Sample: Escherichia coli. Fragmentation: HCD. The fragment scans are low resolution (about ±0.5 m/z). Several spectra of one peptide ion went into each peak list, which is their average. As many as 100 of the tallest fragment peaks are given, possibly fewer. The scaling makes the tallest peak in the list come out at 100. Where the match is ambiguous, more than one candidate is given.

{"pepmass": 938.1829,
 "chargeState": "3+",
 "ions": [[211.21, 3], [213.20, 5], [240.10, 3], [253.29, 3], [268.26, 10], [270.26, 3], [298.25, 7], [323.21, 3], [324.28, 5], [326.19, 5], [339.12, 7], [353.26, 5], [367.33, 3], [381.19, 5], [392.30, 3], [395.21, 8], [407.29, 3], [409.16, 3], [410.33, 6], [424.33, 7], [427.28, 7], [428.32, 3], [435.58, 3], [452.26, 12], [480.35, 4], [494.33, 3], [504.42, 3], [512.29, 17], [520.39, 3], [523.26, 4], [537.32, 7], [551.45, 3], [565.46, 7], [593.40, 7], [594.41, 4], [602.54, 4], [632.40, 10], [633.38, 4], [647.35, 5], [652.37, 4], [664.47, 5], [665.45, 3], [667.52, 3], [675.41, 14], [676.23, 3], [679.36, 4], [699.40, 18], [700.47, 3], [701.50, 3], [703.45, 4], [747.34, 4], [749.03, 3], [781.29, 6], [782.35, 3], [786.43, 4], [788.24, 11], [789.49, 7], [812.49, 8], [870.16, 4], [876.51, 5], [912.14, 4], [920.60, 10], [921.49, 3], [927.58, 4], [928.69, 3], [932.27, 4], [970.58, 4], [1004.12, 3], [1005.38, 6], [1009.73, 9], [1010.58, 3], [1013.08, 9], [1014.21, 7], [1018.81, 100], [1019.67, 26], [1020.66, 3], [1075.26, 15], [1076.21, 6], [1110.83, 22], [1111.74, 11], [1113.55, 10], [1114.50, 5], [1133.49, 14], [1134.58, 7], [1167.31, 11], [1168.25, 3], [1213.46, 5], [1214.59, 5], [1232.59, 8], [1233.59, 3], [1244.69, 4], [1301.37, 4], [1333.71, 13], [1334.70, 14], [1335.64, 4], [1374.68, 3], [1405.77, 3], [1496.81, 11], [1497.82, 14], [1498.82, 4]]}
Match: LVGPLIAIPVTELYTVQEEDKTVER
Confidence: firm, 99%
Modified residues: none
Calculated monoisotopic mass: 2811.5270 Da
Backbone bonds with an ion: 16 of 24
From protein: Inner membrane protein CreD (creD, P08369)
Organism: Escherichia coli
Peak identities: 213.20 b(2) | 270.26 b(3) | 367.33 b(4) | 452.26 a(5) | 480.35 b(5) | 504.42 y(4) | 593.40 b(6) | 632.40 y(5) | 633.38 y(5)+i | 664.47 b(7) | 665.45 b(7)+i | 747.34 y(6) | 749.03 y(12)^2 | 876.51 y(7) | 920.60 y(15)^2 | 1009.73 y(17)-H2O^2 | 1018.81 y(17)^2 | 1075.26 y(18)^2 | 1110.83 y(19)^2 | 1133.49 y(9) | 1134.58 y(9)+i | 1167.31 y(20)^2 | 1232.59 y(10) | 1233.59 y(10)+i | 1333.71 y(11) | 1496.81 y(12)